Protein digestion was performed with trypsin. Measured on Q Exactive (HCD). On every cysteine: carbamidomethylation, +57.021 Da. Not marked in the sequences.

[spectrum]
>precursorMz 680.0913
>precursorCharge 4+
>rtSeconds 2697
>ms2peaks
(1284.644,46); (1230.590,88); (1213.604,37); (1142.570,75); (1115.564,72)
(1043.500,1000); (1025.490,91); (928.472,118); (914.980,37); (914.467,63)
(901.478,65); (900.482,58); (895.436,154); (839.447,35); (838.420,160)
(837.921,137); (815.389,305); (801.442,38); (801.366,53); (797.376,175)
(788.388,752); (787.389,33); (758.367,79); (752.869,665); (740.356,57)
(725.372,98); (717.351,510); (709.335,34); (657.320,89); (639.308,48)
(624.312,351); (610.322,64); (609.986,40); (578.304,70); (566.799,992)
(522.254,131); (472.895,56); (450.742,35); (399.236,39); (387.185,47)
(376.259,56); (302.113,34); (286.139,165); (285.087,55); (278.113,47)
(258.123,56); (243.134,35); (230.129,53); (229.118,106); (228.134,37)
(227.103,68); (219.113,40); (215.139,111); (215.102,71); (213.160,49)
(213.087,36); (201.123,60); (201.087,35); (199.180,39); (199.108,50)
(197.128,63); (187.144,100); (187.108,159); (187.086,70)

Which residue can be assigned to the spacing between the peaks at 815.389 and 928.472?
Spacing 113.083 -> leucine or isoleucine (L/I), residue mass 113.084.

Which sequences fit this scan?
EIREETGLDVAAWDGGYLFTYRR
Assignment confidence: high

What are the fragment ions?
566.799 y9++ | 624.312 y10++ | 717.351 y11++ | 752.869 y12++ | 788.388 y13++ | 837.921 y14++ | 895.436 y15++ | 243.134 b2 | 399.236 b3 | 657.320 b5 | 758.367 b6 | 815.389 b7 | 928.472 b8 | 1043.500 b9 | 522.254 b9++ | 1142.570 b10 | 1213.604 b11 | 1284.644 b12 | 578.304 y4-NH3 | 725.372 y5-NH3 | 1115.564 y9-NH3 | 1230.590 y10-NH3 | 639.308 b5-H2O | 740.356 b6-H2O | 797.376 b7-H2O | 1025.490 b9-H2O | 215.139 a2 | 787.389 a7 | 900.482 a8 | 187.108 internal DV-CO | 201.123 internal LD-CO | 215.102 internal DV | 229.118 internal LD | 230.129 internal AW-CO | 258.123 internal AW | 278.113 internal GGY | 286.139 internal GLD | 302.113 internal WD | 387.185 internal TGLD | 838.420 y14++ isotope | 901.478 a8 isotope